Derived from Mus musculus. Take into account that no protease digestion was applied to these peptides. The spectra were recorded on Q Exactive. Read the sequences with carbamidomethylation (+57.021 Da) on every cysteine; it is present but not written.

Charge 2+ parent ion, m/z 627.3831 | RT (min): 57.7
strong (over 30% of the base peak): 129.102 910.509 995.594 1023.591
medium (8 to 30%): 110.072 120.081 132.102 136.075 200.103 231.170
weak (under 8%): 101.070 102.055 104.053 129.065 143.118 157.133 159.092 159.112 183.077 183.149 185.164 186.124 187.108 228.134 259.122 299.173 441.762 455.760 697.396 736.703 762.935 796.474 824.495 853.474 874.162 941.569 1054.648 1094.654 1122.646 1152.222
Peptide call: AQILRDVGGIVL [high]
Elemental formula: C56H100N16O16
Matched intensity: 72%
Backbone bonds with an ion: 8 of 11
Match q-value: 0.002
Protein: Aconitate hydratase, mitochondrial (Aco2, Q99KI0)
Position in protein: 433-444
Species: Mus musculus
Observed mass: 1252.752 Da
Residues whose order the peaks leave open: A1-Q2, L4-D6
Explained peaks:
immonium Q: 101.07
y(1): 132.10
b(2)-NH3: 183.08
b(2): 200.10
GGI internal: 228.13
y(2): 231.17
b(9)++: 455.76
b(6): 697.40
b(7): 796.47
b(8): 853.47
b(9): 910.51
y(9): 941.57
a(10): 995.59
b(10): 1023.59
y(10): 1054.65
b(11): 1122.65